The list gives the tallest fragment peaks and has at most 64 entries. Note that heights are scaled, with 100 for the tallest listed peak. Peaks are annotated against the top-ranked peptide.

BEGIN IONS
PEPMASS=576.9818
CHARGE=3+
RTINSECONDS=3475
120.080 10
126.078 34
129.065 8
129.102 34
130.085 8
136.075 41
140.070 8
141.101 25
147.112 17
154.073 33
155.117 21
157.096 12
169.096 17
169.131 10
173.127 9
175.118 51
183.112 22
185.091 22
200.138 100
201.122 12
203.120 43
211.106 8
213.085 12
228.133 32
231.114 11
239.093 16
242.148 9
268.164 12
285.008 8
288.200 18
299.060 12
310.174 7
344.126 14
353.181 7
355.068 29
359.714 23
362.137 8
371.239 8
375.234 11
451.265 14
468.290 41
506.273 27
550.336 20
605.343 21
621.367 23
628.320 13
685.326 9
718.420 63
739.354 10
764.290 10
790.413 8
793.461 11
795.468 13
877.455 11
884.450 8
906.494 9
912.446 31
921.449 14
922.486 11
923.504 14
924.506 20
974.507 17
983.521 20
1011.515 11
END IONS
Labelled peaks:
175.118,y1 +R
451.265,y3 +IY
550.336,y4 +V
621.367,y5 +A
718.420,y6 +P
359.714,y6(2+)
685.326,b6
912.446,b9 +IGG
1011.515,b10 +V
884.450,a9
983.521,a10
228.133,int. IGG
268.164,int. VPA
136.075,Y immonium
Interpretation: GENRVEIGGVPAVIYR
Confidence: strong, 90%
Formula: C76H125N23O23; Intensity explained: 29%; Stretches of unproven order: G1-E6, I7-G9, I14-Y15
Likely also present: ETMVQYPSGQVMTVR, charge 3, m/z 575.95; its peaks: b3 362.137, y3 375.234, y4 506.273, y5 605.343, y8 877.455, y9 974.507

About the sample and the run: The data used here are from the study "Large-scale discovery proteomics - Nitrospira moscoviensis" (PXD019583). The sample under study is from Nitrospira moscoviensis. Sample details: run type: fraction series; strain: M-1; genome: NZ_CP011801.1; material: cells; medium: NOB mineral salts medium with nitrite; setting: membrane bioreactor, steady state; extract: soluble protein fraction, high pH reversed-phase fractionated; fraction: high pH fraction 4. Cleavage enzyme: trypsin. The peptides were measured on Q Exactive.